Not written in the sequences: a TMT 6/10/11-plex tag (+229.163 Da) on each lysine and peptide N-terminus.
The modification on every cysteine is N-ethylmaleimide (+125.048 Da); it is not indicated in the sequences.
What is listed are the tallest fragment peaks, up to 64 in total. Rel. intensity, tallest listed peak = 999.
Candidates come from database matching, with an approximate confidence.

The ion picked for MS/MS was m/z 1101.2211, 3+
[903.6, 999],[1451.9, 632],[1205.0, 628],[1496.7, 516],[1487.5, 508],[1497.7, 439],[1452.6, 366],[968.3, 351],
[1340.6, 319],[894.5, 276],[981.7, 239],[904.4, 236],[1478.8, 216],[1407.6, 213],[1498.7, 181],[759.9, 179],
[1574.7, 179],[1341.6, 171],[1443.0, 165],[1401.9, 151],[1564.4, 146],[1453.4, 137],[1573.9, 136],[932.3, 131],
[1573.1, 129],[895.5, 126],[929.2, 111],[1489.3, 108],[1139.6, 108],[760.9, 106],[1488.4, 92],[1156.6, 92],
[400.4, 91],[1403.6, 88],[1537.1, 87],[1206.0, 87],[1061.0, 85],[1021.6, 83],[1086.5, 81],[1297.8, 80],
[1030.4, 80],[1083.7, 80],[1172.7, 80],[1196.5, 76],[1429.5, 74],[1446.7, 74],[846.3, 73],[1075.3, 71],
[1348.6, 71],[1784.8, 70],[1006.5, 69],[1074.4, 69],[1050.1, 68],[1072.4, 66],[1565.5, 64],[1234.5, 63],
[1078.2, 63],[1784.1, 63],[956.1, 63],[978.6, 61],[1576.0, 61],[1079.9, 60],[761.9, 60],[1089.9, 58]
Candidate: VAPPNADLEQEFQDGVPNASVIMQVPER plus a sodium ion in place of a proton (+21.982 Da), site not determined
Match confidence: tentative, 40%
Precursor neutral mass: 3300.641 Da
Fragment annotation:
ion	m/z
b2	400.4
b7	894.5
b7 isotope	895.5
b14 2+	903.6
b15 2+	932.3
b16 2+	981.7
b17 2+	1030.4
y19 2+	1072.4
b18-H2O 2+	1078.2
y21 2+	1205.0
y23 2+	1297.8
y12	1340.6
y12 isotope	1341.6
b24 2+	1401.9
y25 2+	1403.6
y26 2+	1451.9
y27 2+	1487.5
y14	1496.7
y14 isotope	1497.7
b27 2+	1564.4

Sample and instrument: Origin (species): Mus musculus. Protease: trypsin. Spectra from LTQ Orbitrap Velos, fragmentation method CID. Fragment masses are of low resolution, good to about 0.5 m/z.